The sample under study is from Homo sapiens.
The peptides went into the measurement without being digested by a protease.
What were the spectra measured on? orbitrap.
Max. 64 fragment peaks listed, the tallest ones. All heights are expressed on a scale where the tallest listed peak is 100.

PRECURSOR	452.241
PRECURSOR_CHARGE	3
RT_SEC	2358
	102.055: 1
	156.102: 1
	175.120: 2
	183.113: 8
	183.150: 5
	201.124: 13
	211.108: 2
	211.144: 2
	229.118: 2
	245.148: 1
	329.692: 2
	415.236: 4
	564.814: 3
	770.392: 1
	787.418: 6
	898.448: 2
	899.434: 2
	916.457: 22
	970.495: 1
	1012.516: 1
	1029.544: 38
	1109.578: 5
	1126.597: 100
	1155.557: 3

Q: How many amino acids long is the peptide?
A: Its length is 11 residues.

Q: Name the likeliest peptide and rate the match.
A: EVPLEENVNRR [almost certain, 99%]

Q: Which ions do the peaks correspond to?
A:
ion	m/z
y1	175.120
y5 2+	329.692
y6	787.418
y7	916.457
y8	1029.544
y9	1126.597
b2	229.118
y6-NH3	770.392
y7-H2O	898.448
y7-NH3	899.434
y8-NH3	1012.516
y9-NH3	1109.578
b2-H2O	211.108
a1	102.055
a2	201.124
int. PL-CO	183.150
int. PL	211.144

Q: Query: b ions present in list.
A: b2.

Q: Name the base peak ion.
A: Ion y9 is the peak at m/z 1126.597: the last 9 residues (PLEENVNRR), charge 1+.

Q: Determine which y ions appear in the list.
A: y1, y5, y6, y7, y8 and y9.